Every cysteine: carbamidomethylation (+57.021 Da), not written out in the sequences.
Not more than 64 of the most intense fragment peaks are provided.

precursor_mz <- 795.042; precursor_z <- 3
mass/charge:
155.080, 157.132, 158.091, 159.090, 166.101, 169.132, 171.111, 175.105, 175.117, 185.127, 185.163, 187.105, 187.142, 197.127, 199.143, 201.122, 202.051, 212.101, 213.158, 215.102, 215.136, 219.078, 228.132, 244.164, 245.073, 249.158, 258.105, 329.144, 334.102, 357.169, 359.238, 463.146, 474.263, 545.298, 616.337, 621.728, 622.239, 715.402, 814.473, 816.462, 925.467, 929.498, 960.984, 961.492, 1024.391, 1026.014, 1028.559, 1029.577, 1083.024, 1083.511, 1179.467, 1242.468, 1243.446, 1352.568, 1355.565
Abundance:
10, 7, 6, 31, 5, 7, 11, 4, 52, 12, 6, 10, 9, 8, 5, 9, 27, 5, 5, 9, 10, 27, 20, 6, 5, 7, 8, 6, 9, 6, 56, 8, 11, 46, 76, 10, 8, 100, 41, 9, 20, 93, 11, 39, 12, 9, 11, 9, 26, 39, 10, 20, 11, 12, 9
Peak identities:
175.117  y1
359.238  y3
474.263  y4
545.298  y5
616.337  y6
715.402  y7
814.473  y8
929.498  y9
1028.559  y10
925.467  y17^2
960.984  y18^2
1083.024  y20^2
219.078  b2
334.102  b3
463.146  b4
1242.468  b11
158.091  y1-NH3
155.080  b2-CH4SO
157.132  int(AI-CO)
171.111  int(VA)
185.127  int(AI)
185.163  int(LV-CO)
187.105  int(VD-CO)
187.142  int(LT-CO)
197.127  int(LT-H2O)
199.143  int(VV)
213.158  int(LV)
215.102  int(VD)
215.136  int(LT)
228.132  int(NL)
245.073  int(DE)
258.105  int(EAG)
329.144  int(AADA)
159.090  W immonium
Top hit: AM[Oxidation]DEAGNLTWDLVDVVAADAIR with a sodium ion in place of a proton (+21.982 Da) (unlocalised), 0.90
Observed mass: 2382.104 Da

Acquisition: Digestion enzyme: trypsin. Recorded on Q Exactive.